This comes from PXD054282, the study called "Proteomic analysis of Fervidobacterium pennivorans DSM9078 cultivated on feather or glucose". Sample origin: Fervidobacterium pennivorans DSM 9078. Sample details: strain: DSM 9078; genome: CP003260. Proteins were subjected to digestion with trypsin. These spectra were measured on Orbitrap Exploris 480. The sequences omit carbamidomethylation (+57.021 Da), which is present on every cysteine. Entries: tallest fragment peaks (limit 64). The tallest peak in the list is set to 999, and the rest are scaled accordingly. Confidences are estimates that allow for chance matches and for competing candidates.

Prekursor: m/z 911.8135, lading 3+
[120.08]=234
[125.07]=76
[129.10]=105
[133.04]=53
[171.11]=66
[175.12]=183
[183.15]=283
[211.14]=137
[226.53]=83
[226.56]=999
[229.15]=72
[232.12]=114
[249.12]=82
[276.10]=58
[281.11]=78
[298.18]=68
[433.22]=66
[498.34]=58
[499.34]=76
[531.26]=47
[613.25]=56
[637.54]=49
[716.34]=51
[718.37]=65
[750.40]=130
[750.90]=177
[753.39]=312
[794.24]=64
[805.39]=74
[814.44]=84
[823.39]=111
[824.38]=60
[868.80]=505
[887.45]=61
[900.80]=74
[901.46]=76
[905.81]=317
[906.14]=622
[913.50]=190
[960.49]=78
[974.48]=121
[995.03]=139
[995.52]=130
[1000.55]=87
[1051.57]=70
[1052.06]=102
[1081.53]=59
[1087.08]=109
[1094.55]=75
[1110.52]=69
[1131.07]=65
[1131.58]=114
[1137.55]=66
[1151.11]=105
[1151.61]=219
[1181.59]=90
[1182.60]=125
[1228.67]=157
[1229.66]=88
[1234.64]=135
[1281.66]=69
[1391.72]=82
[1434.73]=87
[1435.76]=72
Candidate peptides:
* EFRQAIAALIDRDFICNQVLQGR 50%
* EFRQALAALIDRDFICNQVLQGR 50%
The sequence fits with Ile and with Leu.
Neutral mass: 2732.419 Da
Fragment assignments (best match):
175.12	y1
814.44	y7
974.48	y8
1234.64	y10
753.39	y12++
995.03	y17++
1051.57	y18++
1087.08	y19++
1151.11	y20++
868.80	y22+++
433.22	b3
1000.55	b9
1228.67	b11
750.40	b13++
960.49	b16++
1081.53	b18++
1131.07	b19++
249.12	a2
905.81	p-H2O+++
906.14	p-NH3+++
120.08	immonium F
133.04	immonium C(cam)
750.90	b13++ isotope
1131.58	b19++ isotope
1151.61	y20++ isotope